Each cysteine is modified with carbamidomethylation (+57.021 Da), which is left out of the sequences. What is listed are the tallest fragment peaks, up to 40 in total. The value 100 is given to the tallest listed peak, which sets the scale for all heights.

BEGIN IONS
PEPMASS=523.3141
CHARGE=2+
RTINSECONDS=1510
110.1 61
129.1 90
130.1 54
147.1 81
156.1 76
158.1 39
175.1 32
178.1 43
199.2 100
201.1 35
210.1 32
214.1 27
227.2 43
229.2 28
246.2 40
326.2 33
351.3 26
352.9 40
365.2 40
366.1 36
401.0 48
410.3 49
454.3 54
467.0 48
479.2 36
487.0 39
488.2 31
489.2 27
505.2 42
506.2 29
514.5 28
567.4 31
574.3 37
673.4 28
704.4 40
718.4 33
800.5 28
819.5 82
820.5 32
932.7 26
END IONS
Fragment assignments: 110.1 is imm(H); 129.1 is y1-H2O; 147.1 is y1; 199.2 is a2; 227.2 is b2; 229.2 is y2-NH3; 246.2 is y2; 352.9 is y6 2+; 410.3 is y7 2+; 454.3 is y4; 467.0 is y8 2+; 479.2 is b4; 514.5 is p-H2O 2+; 567.4 is y5; 574.3 is b5-H2O; 704.4 is y6; 800.5 is b7; 819.5 is y7; 820.5 is y7 iso1; 932.7 is y8
Best match: IIDHIHAVK
Posterior probability: 99%
Modifications: none | Formula: C48H80N14O12 | Mass error: +5.4 ppm | Backbone bonds with an ion: 7 of 8 | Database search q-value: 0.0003 | From protein: 30S ribosomal protein S8, putative (Tb10.389.0130, Q388R7) | Measured neutral mass: 1044.614 Da | Order not fixed by the main ion series: H6-A7

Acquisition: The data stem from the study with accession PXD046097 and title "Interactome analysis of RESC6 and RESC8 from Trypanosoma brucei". Sample source (organism): Trypanosoma brucei. Conditions of this sample: strain: procyclic form 29-13; material: mitochondrial extract; extract: streptavidin pulldown of biotinylated proteins; genotype: RESC8-TurboID, RESC14 RNAi. The protease used was trypsin. For these measurements the instrument was Orbitrap Fusion Lumos and fragmentation was done by HCD. Fragments were measured at unit resolution, so match them within 0.5 m/z.